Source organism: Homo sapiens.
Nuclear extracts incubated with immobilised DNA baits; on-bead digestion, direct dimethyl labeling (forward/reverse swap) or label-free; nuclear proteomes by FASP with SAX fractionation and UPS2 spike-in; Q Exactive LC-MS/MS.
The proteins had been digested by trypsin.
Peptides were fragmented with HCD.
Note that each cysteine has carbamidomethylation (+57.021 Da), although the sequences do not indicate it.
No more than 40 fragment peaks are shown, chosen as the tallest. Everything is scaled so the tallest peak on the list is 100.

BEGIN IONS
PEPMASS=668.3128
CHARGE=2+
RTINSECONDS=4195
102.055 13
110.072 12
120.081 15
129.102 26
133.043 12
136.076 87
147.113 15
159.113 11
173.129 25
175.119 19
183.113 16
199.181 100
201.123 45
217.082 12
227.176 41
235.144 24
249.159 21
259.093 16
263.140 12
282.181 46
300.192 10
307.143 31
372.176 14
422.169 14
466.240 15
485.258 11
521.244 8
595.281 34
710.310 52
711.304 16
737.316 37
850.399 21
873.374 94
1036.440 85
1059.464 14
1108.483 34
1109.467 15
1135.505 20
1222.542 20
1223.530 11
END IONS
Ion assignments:
mz,ion
175.12,y1
466.24,y4
595.28,y5
710.31,y6
873.37,y7
1036.44,y8
1135.51,y9
1222.54,y10
201.12,b2
300.19,b3
183.11,b2-H2O
282.18,b3-H2O
173.13,a2
235.14,int VY-CO
263.14,int VY
102.06,imm E
136.08,imm Y
Putative IDs:
1. ISVYYN[+0.9840]EAYGR (prob. 99%)
Modified residues: deamidation on N6
Formula: C61H86N14O20
Error: -2.4 ppm
Intensity explained: 55%
From protein: Tubulin beta-1 chain (TUBB1, Q9H4B7)
Protein positions: 47-57
Likely co-fragmented peptide: LIEEISEVDCK (2+), giving y1 147.11, b2 227.18, y2 307.14, y3 422.17, b4 485.26, y6 737.32, y7 850.40, y9 1108.48